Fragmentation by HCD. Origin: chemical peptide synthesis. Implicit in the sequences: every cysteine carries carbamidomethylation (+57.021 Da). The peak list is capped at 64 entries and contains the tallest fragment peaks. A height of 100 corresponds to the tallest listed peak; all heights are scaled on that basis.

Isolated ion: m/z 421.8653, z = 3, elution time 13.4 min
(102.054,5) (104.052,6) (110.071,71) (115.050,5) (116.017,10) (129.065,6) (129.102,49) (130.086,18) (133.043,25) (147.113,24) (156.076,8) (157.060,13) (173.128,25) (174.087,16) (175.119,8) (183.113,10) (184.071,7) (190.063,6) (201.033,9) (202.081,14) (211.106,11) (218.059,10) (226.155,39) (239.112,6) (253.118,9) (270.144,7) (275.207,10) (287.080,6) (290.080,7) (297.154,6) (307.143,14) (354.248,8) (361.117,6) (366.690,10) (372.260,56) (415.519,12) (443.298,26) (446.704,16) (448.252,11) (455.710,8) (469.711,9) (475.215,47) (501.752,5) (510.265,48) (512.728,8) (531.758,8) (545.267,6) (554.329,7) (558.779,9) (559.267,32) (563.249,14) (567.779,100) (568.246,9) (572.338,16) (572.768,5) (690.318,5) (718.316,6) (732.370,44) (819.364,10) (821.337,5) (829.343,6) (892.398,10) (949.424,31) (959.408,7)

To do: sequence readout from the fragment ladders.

Neutral mass 1262.574 Da (precursor m/z 421.8653, 3+).

Stepping through the y ions from the C-terminus, beginning from water plus a proton (19.018):
y1 147.113: +128.095 = K
y2 275.207: +128.094 = K
y3 372.260: +97.053 = P
y4 443.298: +71.038 = A
y5 572.338: +129.040 = E
y6 732.370: +160.032 = C(+57.02)
y7 892.398: +160.028 = C(+57.02)
y8 949.424: +57.026 = G
What remains between the final y ion and the whole peptide (MH+)? 314.16 = a mass that would fit K + W, or Q + W

Result: {314.16}GCCEAPKK, incomplete where a mass is shown.

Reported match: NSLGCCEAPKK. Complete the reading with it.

- NSL: calculated 314.159, observed 314.16
Total: 1262.575 Da calculated, 1262.574 Da from the precursor.

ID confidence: very high
Matched peaks:
mz,ion
102.054,imm E
129.102,y(1)-18
130.086,y(1)-17
133.043,imm C(cam)
147.113,y(1)
174.087,a(2)
184.071,b(2)-18
202.081,b(2)
275.207,y(2)
297.154,b(3)-18
354.248,y(3)-18
361.117,int CEA
366.690,y(6)^2
372.260,y(3)
443.298,y(4)
446.704,y(7)^2
475.215,y(8)^2
531.758,y(9)^2
554.329,y(5)-18
572.338,y(5)
732.370,y(6)
892.398,y(7)
949.424,y(8)